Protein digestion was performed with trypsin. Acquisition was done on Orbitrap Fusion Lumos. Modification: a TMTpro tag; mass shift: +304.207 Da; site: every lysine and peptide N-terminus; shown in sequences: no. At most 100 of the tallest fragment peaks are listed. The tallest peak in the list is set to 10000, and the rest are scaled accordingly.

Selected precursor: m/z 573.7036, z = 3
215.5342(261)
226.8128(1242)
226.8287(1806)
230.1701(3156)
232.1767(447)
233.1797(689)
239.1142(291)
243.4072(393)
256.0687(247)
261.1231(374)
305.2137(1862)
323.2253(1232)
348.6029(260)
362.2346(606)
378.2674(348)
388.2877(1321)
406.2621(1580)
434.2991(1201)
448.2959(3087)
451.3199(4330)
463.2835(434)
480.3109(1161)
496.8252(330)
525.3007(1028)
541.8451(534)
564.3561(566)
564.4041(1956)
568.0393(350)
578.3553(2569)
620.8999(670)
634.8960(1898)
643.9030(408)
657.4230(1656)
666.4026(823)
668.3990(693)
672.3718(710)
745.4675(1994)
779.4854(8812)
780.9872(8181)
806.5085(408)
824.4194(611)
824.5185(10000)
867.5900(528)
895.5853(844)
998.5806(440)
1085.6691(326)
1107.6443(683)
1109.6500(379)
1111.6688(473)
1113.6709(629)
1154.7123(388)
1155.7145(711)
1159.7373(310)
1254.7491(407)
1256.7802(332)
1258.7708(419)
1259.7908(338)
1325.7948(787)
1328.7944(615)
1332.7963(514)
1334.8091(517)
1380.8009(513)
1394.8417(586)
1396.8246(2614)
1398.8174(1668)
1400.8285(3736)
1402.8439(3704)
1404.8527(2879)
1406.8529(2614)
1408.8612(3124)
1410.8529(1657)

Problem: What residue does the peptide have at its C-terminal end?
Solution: The residue is lysine (K).

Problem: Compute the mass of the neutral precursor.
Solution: Multiplying (m/z − 1.00728) by 3 gives a neutral mass of 1718.089 Da.

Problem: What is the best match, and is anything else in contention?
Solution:
- TGKPYIK	0.99

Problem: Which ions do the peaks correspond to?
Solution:
ion	m/z
y4	824.5185
y1	451.3199
b3++	448.2959
b5++	578.3553
y2	564.4041
b6++	634.8960
intact tag	305.2137
y6++	657.4230
b1	406.2621
b3	895.5853
a3	867.5900
b2	463.2835
y4-H2O	806.5085
a1	378.2674
b4++	496.8252

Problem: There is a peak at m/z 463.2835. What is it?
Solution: You are looking at b2 at m/z 463.2835, which corresponds to the first 2 residues (TG), charge 1+.

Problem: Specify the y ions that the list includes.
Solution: y1, y2, y4 and y6.

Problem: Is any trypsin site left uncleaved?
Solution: No missed sites.

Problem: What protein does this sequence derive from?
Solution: DUF58 domain-containing protein (Bd2796, Q6MJI1), residues 64 to 70.